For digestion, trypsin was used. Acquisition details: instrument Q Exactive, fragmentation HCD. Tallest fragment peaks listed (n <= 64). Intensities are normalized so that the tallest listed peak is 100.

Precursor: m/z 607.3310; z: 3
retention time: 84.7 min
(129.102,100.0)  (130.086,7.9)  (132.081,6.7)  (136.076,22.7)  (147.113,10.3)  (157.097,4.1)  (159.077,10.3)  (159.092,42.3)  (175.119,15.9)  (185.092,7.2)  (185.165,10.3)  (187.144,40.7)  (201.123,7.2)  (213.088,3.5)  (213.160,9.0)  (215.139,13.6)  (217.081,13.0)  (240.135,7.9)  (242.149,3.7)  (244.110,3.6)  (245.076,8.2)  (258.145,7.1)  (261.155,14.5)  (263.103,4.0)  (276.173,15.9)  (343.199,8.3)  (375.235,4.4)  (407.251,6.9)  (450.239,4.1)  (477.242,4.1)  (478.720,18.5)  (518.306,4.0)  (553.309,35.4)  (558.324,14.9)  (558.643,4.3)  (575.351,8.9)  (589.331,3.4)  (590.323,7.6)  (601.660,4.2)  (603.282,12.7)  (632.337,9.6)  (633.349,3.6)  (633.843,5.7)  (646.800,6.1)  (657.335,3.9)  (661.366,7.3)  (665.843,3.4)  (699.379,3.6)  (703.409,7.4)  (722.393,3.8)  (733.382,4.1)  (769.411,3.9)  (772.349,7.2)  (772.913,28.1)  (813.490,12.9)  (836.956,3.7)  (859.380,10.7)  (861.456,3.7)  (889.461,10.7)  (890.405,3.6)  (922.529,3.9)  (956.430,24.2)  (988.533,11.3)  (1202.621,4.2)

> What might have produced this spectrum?
FKTLQDVVEKEIENK (confidence 0.99)

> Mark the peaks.
147.113  y1
261.155  y2
889.461  y7
988.533  y8
1202.621  y10
665.843  y11^2
722.393  y12^2
772.913  y13^2
836.956  y14^2
276.173  b2
733.382  b6
129.102  y1-H2O
130.086  y1-NH3
657.335  y11-NH3^2
601.660  precursor-NH3^3

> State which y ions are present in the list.
y1, y2, y7, y8, y10, y11, y12, y13 and y14.

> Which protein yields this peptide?
Glycolipid transfer protein domain-containing protein (NEMVEDRAFT_v1g166581, A7S549), residues 69 to 83.

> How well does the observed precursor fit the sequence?
Error in ppm: -0.9 (calculated m/z 607.3315).